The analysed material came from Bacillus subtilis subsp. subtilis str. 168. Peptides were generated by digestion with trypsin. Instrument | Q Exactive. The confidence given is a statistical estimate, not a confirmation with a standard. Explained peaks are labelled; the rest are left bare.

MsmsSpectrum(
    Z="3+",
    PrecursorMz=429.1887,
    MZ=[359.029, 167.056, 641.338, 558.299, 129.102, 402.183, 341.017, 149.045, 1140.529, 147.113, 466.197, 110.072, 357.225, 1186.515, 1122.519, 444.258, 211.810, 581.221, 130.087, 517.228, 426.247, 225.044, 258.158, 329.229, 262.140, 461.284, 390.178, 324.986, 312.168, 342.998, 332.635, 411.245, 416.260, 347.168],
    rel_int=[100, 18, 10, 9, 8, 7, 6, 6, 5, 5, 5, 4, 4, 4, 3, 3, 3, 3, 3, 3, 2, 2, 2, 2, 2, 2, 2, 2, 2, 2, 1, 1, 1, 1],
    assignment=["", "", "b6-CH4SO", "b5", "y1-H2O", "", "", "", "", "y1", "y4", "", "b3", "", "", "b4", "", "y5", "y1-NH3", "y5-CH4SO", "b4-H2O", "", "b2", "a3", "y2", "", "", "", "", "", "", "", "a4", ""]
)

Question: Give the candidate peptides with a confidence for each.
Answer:
1. RTVSNM(ox)DGM(ox)DK - 0.99

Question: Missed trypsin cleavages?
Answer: The missed-cleavage count is 1, with no cut after R1.

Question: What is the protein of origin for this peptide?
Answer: Phosphopentomutase (drm, P46353), residues 257 to 267.

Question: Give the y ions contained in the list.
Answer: y1, y2, y4 and y5.